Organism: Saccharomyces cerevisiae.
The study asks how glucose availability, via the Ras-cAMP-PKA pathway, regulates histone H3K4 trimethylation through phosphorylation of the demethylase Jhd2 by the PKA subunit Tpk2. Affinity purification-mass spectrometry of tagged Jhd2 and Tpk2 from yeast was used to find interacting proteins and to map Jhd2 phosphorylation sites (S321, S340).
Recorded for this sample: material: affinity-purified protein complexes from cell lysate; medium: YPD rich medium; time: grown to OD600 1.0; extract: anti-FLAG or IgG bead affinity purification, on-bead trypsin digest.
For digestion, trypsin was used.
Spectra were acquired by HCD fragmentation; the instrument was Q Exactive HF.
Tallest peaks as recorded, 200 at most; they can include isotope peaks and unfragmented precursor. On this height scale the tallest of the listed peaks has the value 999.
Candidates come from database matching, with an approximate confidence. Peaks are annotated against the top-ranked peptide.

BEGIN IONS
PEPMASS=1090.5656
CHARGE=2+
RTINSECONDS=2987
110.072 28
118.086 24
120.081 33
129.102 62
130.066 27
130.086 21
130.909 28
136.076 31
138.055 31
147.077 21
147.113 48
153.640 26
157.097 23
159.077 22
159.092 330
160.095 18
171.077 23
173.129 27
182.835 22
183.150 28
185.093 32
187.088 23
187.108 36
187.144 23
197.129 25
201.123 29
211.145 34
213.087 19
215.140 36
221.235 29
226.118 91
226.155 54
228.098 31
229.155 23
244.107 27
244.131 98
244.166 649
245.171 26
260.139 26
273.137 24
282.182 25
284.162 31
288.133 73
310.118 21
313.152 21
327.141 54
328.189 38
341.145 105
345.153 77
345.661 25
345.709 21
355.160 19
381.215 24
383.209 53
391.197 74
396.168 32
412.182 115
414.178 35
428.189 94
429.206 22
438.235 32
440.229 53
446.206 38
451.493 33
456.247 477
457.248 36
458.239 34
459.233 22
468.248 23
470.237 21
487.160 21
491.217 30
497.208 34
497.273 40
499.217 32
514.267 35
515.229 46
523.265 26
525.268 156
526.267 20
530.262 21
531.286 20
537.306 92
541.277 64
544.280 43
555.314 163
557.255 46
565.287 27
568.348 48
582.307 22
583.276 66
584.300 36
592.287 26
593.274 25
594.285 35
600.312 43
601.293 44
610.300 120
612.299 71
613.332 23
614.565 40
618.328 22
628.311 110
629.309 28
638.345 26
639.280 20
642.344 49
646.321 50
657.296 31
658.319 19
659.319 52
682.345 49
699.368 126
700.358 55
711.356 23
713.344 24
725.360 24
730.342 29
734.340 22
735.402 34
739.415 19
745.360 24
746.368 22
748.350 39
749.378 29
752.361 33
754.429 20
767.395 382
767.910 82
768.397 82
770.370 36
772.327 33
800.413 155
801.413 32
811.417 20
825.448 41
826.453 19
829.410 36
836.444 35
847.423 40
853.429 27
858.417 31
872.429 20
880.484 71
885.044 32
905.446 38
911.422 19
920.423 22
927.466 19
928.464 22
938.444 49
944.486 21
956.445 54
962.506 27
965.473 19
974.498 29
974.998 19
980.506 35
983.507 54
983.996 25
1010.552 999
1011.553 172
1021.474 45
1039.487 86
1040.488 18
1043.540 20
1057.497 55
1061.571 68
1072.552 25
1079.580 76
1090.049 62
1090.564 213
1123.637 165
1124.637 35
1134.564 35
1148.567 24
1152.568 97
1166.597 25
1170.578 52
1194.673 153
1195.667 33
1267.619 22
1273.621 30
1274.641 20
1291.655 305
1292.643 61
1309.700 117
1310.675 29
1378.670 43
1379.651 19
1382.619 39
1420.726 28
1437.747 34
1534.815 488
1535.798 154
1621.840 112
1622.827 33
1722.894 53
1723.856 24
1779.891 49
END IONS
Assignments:
y1 +K: 147.113
y2 +P: 244.166
y4 +PD: 456.247
y5 +V: 555.314
y6 +S: 642.344
y7 +G: 699.368
y8 +T: 800.413
y10 +PI: 1010.552
y11 +L: 1123.637
y12 +A: 1194.673
y13 +D: 1309.700
y14 +Q: 1437.747
y15 +P: 1534.815
y15^2: 767.910
y16 +S: 1621.840
y16^2: 811.417
y17 +T: 1722.894
y19^2 +WG: 983.507
b2 +IT: 215.140
b4 +WG: 458.239
b6 +TS: 646.321
b10: 1057.497
b11 +L: 1170.578
y1-H2O: 129.102
y1-NH3: 130.086
y2-H2O: 226.155
y4-H2O: 438.235
y5-H2O: 537.306
y7-NH3: 682.345
y14-NH3: 1420.726
y19-H2O^2: 974.498
b2-H2O: 197.129
b3-H2O: 383.209
b4-H2O: 440.229
b5-H2O: 541.277
b6-H2O: 628.311
b7-H2O: 725.360
b8-H2O: 853.429
b10-H2O: 1039.487
b11-H2O: 1152.568
a2: 187.144
a6: 618.328
precursor^2: 1090.564
internal SP-CO: 157.097
internal GT: 159.077
internal LP-CO: 183.150
internal SP: 185.093
internal SV: 187.108
internal LP: 211.145
internal PD: 213.087
internal PQ: 226.118
internal WG: 244.107
internal GSV: 244.131
internal TW-CO: 260.139
internal ALP: 282.182
internal SVP: 284.162
internal TW: 288.133
internal SPQ: 313.152
internal PQD: 341.145
internal TWG: 345.153
internal PQDA: 412.182
internal TWGT: 446.206
internal PQDAL: 525.268
imm(W): 159.092
imm(W) 13C: 160.095
y2 13C: 245.171
y4 13C: 457.248
internal PQDAL 13C: 526.267
b6-H2O 13C: 629.309
y8 13C: 801.413
y19-H2O^2 13C: 974.998
y10 13C: 1011.553
b10-H2O 13C: 1040.488
y11 13C: 1124.637
y12 13C: 1195.667
Best candidate: ITWGTSPQDALPITGSVPDPK
Confidence: 0.99
Runners-up: -
Chemical formula: C98H154N24O32
Intensity explained: 59%
Cleavages seen: 16 of 20
Source protein: 3-isopropylmalate dehydratase (LEU1, P07264)
Residues: 301-321
Taxon: Saccharomyces cerevisiae
Observed mass: 2179.117 Da